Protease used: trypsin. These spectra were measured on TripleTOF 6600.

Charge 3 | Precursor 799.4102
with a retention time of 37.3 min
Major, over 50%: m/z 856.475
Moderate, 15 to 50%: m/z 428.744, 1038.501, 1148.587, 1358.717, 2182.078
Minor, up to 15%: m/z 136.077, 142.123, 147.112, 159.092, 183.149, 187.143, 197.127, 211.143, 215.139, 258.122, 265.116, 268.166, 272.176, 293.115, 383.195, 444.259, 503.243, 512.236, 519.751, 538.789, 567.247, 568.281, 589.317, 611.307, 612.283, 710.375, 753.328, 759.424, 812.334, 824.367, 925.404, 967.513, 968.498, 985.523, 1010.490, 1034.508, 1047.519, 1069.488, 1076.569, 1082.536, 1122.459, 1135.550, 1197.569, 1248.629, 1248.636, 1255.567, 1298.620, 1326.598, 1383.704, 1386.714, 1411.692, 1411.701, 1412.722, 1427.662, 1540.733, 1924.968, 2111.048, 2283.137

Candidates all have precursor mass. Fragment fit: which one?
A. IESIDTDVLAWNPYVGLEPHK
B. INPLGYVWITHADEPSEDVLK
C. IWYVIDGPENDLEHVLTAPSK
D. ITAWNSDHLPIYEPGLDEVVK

D.

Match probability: 99%
Peaks accounted for: y1 (147.112), y5 (589.317), y7 (759.424), y8 (856.475), y8^2+ (428.744), y9 (985.523), y10 (1148.587), y12 (1358.717), y17 (1924.968), y18 (2111.048), y19 (2182.078), y20 (2283.137), b2 (215.139), b8 (925.404), b9 (1038.501), b9^2+ (519.751), b10 (1135.550), b10^2+ (568.281), b11 (1248.636), b12 (1411.701), b13 (1540.733), y9-H2O (967.513), y9-NH3 (968.498), y18-NH3^2+ (1047.519), y19-H2O^2+ (1082.536), b2-H2O (197.127), b3-H2O (268.166), a2 (187.143), a12 (1383.704), int(LP-CO) (183.149), int(LP) (211.143), int(AW) (258.122), int(YE-CO) (265.116), int(YE) (293.115), int(PGLD) (383.195), int(PGLDE) (512.236), int(PGLDEV) (611.307), immonium Y (136.077), immonium W (159.092)